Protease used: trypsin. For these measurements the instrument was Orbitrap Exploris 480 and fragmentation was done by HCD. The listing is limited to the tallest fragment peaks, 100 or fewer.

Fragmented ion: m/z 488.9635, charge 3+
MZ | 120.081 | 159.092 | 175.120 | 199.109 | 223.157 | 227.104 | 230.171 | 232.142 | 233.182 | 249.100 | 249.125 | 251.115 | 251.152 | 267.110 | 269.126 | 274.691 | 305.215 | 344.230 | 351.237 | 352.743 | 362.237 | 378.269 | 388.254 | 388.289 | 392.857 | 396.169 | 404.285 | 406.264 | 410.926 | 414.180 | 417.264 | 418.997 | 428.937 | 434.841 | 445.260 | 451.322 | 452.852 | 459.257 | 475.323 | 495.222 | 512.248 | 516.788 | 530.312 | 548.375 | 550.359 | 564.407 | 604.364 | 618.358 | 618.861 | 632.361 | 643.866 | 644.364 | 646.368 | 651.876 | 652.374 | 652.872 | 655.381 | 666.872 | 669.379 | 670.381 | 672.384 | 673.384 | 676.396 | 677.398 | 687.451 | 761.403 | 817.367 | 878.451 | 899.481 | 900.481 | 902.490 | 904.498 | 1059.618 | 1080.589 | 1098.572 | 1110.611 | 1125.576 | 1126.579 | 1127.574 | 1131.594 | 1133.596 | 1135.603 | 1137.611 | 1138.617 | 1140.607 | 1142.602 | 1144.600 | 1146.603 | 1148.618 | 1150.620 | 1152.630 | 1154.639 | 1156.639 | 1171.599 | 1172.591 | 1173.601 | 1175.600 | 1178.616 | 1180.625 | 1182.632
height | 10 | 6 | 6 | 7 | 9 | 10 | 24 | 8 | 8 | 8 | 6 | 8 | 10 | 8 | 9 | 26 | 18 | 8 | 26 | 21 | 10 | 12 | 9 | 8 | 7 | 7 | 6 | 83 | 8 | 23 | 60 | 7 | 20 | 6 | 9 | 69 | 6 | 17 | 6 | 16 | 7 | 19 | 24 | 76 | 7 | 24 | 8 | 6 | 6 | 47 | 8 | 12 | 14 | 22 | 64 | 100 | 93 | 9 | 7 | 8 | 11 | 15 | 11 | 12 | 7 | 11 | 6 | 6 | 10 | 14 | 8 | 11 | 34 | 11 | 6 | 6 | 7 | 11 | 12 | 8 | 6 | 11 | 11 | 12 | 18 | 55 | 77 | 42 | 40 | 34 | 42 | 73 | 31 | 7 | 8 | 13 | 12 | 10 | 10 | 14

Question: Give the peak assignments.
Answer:
- 451.322: y1 +K(+304.21)
- 548.375: y2 +P
- 274.691: y2++
- 352.743: y3++ +R
- 417.264: y4++ +E
- 1059.618: y6 +PE
- 530.312: y6++
- 406.264: b1 +(+304.21)-T
- 632.361: b3 +PE
- 761.403: b4 +E
- 459.257: b5++ +R
- 687.451: y3-NH3
- 344.230: y3-NH3++
- 900.481: b5-NH3
- 378.269: a1
- 475.323: a2
- 604.364: a3
- 512.248: PEER internal
- 305.215: cleaved tag

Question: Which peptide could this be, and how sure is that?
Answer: (+304.21)-TPEERPK(+304.21) (confidence 0.98)